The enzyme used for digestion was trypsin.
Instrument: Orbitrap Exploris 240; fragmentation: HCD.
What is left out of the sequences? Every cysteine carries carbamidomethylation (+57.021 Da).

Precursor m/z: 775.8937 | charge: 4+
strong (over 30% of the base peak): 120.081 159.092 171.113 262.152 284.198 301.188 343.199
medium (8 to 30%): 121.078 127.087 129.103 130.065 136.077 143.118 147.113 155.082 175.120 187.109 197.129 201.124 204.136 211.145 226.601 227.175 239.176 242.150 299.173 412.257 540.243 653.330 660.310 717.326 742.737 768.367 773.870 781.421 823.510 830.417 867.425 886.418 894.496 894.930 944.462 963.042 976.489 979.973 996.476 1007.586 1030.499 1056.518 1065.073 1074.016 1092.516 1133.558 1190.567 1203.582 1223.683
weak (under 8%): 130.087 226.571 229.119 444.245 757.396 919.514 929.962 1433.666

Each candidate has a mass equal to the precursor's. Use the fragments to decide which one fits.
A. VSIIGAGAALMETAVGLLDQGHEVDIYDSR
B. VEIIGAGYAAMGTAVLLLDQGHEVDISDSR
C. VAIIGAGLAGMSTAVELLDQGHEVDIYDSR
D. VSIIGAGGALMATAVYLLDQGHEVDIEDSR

Answer: C, VAIIGAGLAGMSTAVELLDQGHEVDIYDSR. Looking at matched b and y ions, we get 12 for A, 4 for B, 20 for C and 7 for D.

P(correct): 99%
Peak labels: 136.077 (Y immonium), 143.118 (a2), 171.113 (b2), 175.120 (y1), 242.150 (internal IGA), 262.152 (y2), 284.198 (b3), 299.173 (internal IGAG), 540.243 (y4), 653.330 (y5), 717.326 (y12^2), 768.367 (y6), 773.870 (y13^2), 823.510 (b10), 830.417 (y14^2), 867.425 (y7), 886.418 (y15-NH3^2), 894.930 (y15^2), 944.462 (y16^2), 979.973 (y17^2), 996.476 (y8), 1030.499 (y18^2), 1074.016 (y19^2), 1190.567 (y10), 1203.582 (y22^2), 1433.666 (y12)